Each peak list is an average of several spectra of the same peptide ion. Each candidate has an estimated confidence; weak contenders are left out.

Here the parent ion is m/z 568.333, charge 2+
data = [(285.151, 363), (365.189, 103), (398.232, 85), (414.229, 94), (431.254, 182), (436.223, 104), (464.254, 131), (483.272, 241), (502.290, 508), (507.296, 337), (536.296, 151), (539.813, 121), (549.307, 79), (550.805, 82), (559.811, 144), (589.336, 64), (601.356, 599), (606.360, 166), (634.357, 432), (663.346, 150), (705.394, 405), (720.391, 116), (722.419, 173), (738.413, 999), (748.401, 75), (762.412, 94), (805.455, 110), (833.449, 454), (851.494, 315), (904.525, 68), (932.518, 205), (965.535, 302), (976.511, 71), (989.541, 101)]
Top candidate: GINLHVAQVGK
Match confidence: 0.99
Modifications: none; Calculated monoisotopic mass: 1134.6509 Da; Intensity explained: 82%; Bond coverage: 10 of 10; Residues the ladder does not order: none
Peak labels: y4 (431.254); y5 (502.290); y6 (601.356); y7 (738.413); y8 (851.494); y9 (965.535); y9 2+ (483.272); y10 2+ (539.813); b3 (285.151); b4 (398.232); b6 (634.357); b7 (705.394); b8 (833.449); b9 (932.518); b10 (989.541); y4-NH3 (414.229); a6 (606.360); a8 (805.455); a9 (904.525); parent-NH3 2+ (559.811); int. NLH (365.189); int. HVAQ (436.223); int. NLHV (464.254)

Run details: Source organism: Zea mays. Tandem mass spectra were obtained by CID.